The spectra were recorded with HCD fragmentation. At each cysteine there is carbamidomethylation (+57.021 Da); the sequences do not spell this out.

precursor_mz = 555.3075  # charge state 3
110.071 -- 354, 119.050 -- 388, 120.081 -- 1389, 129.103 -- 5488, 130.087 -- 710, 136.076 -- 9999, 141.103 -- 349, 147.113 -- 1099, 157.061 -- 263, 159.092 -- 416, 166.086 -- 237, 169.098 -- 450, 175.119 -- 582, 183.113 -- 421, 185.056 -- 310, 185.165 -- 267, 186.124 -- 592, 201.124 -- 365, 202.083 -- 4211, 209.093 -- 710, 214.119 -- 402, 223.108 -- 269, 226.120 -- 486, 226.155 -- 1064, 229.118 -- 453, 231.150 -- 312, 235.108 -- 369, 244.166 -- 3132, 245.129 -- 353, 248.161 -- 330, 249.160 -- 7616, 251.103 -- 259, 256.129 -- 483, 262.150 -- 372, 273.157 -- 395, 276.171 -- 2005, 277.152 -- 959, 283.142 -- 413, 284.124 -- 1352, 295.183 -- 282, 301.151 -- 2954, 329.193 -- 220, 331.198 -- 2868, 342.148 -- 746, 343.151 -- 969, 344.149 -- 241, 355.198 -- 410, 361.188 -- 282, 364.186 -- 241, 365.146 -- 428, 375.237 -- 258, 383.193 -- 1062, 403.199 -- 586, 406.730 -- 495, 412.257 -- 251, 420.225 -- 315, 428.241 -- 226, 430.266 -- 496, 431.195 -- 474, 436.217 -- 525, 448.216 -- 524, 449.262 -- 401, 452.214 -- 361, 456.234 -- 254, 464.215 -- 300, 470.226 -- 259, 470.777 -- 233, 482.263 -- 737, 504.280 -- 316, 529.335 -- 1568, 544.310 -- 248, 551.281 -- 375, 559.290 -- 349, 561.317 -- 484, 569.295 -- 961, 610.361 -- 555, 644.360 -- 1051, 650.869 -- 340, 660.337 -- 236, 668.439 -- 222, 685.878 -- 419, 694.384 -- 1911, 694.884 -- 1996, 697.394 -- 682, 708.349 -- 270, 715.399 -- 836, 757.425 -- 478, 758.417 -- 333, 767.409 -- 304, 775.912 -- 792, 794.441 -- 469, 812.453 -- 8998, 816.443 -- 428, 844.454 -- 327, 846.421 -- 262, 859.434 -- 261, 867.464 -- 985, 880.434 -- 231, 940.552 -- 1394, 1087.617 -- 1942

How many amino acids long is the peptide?
15 amino acid residues.

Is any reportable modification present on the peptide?
Negative.

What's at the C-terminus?
Lysine (K).

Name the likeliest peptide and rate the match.
LYSNVFKPADVVSPK
Reliability: high

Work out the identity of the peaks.
147.113 y1, 244.166 y2, 331.198 y3, 430.266 y4, 529.335 y5, 644.360 y6, 715.399 y7, 812.453 y8, 406.730 y8++, 940.552 y9, 470.777 y9++, 1087.617 y10, 544.310 y10++, 650.869 y12++, 694.384 y13++, 775.912 y14++, 277.152 b2, 364.186 b3, 129.103 y1-H2O, 130.087 y1-NH3, 226.155 y2-H2O, 412.257 y4-H2O, 697.394 y7-H2O, 794.441 y8-H2O, 767.409 y14-NH3++, 559.290 b5-H2O, 249.160 a2, 141.103 int PA-CO, 169.098 int PA, 186.124 int NV-CO, 202.083 int SN, 214.119 int NV, 223.108 int YS-CO, 251.103 int YS, 276.171 int FK, 283.142 int SNV-H2O, 284.124 int PAD, 301.151 int SNV, 361.188 int NVF, 365.146 int YSN, 375.237 int VFK, 383.193 int PADV, 448.216 int SNVF, 464.215 int YSNV, 482.263 int PADVV, 569.295 int PADVVS, 120.081 Imm-F, 136.076 Imm-Y, 694.884 y13++ isotope